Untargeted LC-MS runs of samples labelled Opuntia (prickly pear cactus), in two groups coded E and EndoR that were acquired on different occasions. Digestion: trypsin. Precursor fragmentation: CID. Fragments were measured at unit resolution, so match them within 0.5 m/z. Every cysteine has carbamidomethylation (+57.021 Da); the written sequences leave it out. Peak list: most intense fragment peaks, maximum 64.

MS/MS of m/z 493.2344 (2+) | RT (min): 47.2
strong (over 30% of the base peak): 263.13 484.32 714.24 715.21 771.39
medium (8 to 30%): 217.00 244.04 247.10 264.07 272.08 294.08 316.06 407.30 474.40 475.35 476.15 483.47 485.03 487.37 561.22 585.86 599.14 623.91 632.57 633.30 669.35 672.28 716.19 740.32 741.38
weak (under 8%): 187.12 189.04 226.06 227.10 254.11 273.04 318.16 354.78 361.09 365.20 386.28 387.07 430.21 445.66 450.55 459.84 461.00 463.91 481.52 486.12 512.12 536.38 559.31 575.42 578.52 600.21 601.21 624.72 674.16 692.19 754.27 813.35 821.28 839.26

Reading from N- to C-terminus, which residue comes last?
Lysine, symbol K.

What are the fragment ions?
y(2) +FK: 294.08
y(3) +A: 365.20
y(4) +F: 512.12
y(5) +S: 599.14
y(6) +D: 714.24
y(7) +V: 813.35
y(7)++: 407.30
b(3) +DGV: 272.08
b(7): 692.19
b(8) +F: 839.26
b(3)-H2O: 254.11
b(7)-H2O: 674.16
b(8)-H2O: 821.28
a(3): 244.04
parent-H2O++: 484.32
y(5) 13C: 600.21
y(6) 13C: 715.21

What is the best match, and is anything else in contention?
DGVDSFAFK
Confidence: 99%

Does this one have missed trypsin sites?
No missed cleavages.

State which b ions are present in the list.
b3, b7 and b8.